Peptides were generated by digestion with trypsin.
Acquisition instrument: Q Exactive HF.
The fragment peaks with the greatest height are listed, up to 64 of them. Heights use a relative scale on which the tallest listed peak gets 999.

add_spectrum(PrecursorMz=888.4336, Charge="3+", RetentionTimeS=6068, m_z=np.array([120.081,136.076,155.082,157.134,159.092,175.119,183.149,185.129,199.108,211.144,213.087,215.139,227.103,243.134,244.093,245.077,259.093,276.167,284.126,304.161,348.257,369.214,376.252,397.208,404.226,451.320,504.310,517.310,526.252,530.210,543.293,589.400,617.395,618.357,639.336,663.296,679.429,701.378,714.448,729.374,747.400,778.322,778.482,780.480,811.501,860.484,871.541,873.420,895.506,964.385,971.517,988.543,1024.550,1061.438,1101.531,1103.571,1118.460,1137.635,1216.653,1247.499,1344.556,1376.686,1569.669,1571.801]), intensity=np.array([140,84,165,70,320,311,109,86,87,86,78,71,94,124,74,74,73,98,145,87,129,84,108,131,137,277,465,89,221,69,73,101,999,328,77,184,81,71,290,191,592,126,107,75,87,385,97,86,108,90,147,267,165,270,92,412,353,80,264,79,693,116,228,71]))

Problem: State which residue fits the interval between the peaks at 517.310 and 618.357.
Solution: They sit 101.047 apart, and that matches threonine (T) (residue mass 101.048).

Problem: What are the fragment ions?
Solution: 157.13 is a2, 159.09 is immonium W, 175.12 is y1, 185.13 is b2, 276.17 is y2, 404.23 is y3, 517.31 is y4, 618.36 is y5, 747.40 is y6, 860.48 is y7, 873.42 is b8, 971.52 is y8-NH3, 988.54 is y8, 1101.53 is b10, 1103.57 is y9, 1216.65 is y10, 1376.69 is y11

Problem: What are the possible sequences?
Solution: LASETLEELDWC[Carbamidomethyl]LDQLETLQTR
Estimated probability: 99%

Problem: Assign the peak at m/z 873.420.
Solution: Assignment for m/z 873.420: b8, i.e. the first 8 residues (LASETLEE), charge 1+.

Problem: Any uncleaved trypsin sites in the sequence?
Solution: None present.